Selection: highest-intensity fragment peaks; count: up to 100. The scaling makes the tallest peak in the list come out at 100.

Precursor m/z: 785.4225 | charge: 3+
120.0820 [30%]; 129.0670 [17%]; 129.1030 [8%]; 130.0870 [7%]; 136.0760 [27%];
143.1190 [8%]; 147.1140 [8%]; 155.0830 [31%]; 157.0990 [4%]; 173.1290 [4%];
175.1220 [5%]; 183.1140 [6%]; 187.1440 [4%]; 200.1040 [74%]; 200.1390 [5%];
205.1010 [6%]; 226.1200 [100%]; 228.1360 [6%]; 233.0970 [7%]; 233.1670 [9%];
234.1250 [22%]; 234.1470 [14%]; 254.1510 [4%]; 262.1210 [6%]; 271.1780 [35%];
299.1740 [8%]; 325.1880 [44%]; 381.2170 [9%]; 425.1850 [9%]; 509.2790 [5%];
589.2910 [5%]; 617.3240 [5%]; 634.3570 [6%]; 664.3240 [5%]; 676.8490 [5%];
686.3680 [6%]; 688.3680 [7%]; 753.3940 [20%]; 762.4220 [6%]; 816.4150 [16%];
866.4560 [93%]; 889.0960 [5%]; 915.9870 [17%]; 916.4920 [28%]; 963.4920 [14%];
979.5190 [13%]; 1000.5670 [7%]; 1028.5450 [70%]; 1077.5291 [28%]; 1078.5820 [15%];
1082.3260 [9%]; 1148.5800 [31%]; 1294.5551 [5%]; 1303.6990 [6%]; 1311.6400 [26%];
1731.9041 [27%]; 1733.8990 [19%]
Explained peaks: 120.08 imm(F); 129.07 b2; 129.10 y1-18; 130.09 y1-17; 147.11 y1; 200.10 b3; 228.14 int GAV; 234.15 y2; 271.18 a4; 299.17 b4; 325.19 int VPQ; 381.22 y3; 509.28 y5; 753.39 y7; 866.46 y15^2; 915.99 y16^2; 916.49 y16^2 iso1; 1028.55 y18^2; 1731.90 y15
Suggested sequence: AGAVPQVPQFRPQPQPFGAFSK (prob. 90%)
Mods: none
Elemental formula: C110H164N30O28
Backbone bonds with an ion: 10 of 21
Measured neutral mass: 2353.246 Da
Residues the ladder does not order: A1-G2, P5-Q6, P8-Q15, P16-F17, G18-A19

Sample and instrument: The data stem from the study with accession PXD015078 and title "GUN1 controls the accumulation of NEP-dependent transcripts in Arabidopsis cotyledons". Organism(s): Arabidopsis thaliana. Recorded for this sample: strain: Col-0; genotype: wild type; material: seedlings (cotyledons); treatment: lincomycin; time: 6 days after sowing; extract: soluble protein fraction. Enzymatic digestion was performed using trypsin. MS used: Q Exactive.